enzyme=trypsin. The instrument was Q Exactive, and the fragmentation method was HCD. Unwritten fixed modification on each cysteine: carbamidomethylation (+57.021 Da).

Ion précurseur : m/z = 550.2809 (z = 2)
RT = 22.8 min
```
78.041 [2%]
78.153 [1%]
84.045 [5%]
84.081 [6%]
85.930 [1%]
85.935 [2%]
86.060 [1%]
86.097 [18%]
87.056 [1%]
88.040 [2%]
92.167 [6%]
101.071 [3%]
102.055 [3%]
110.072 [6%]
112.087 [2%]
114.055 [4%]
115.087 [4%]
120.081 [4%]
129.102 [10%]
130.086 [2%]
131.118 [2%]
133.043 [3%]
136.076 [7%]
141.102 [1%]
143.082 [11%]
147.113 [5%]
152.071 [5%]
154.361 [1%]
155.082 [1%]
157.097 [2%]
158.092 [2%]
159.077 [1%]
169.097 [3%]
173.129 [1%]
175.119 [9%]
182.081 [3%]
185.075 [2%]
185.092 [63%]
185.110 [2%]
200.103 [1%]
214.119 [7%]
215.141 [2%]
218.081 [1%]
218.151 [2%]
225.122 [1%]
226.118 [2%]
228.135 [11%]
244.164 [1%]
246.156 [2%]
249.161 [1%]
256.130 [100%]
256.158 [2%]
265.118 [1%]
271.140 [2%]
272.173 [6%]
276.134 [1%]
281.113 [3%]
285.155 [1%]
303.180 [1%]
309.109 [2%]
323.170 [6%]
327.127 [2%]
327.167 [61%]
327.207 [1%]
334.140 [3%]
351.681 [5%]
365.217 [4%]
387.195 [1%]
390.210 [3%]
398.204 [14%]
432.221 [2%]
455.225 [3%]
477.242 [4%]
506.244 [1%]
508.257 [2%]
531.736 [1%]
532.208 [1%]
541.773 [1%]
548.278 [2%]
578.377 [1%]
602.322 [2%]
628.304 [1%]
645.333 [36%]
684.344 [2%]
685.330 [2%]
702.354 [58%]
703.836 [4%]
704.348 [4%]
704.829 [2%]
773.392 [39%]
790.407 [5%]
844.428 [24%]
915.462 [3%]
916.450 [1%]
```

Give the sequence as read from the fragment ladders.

The precursor, m/z 550.2809 with charge state 2+, has neutral mass 1098.547 Da.

y-ion series, C-terminus onward, starting at 19.018 (water plus a proton):
y1 175.119: +156.101 = R
y2 303.180: +128.061 = Q
y3 390.210: +87.030 = S
y4 477.242: +87.032 = S
y5 548.278: +71.036 = A
y6 645.333: +97.055 = P
y7 702.354: +57.021 = G
y8 773.392: +71.038 = A
y9 844.428: +71.036 = A
y10 915.462: +71.034 = A
The whole peptide (MH+) lies 184.09 above the last y ion, matching perhaps P + S (order unknown)

Reading from the N-terminal end, the b series starts at a proton (1.007):
b1 114.055: +113.048 = A with the terminal +42.01
b2 185.092: +71.037 = A
b3 256.130: +71.038 = A
b4 327.167: +71.037 = A
b5 398.204: +71.037 = A
b6 455.225: +57.021 = G

Record: peptide [+42.0106]-AAAAAGPASSQR, matched; mass 1098.542 Da, calculated.

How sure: very high
Fragment ions: 84.045 -> imm Q-NH3, 86.060 -> a1, 101.071 -> imm Q, 112.087 -> imm R-NH3, 114.055 -> b1, 115.087 -> internal AA-CO, 141.102 -> internal PA-CO, 143.082 -> internal AA, 155.082 -> internal GP, 157.097 -> a2, 158.092 -> y1-NH3, 159.077 -> internal AS, 169.097 -> internal PA, 175.119 -> y1, 185.092 -> b2, 200.103 -> internal AAG, 214.119 -> internal AAA, 226.118 -> internal AGP, 228.135 -> a3, 256.130 -> b3, 271.140 -> internal AAAG, 285.155 -> internal AAAA, 303.180 -> y2, 323.170 -> y6(2+), 327.167 -> b4, 351.681 -> y7(2+), 387.195 -> y8(2+), 390.210 -> y3, 398.204 -> b5, 455.225 -> b6, 477.242 -> y4, 548.278 -> y5, 628.304 -> y6-NH3, 645.333 -> y6, 684.344 -> y7-H2O, 685.330 -> y7-NH3, 702.354 -> y7, 773.392 -> y8, 844.428 -> y9, 915.462 -> y10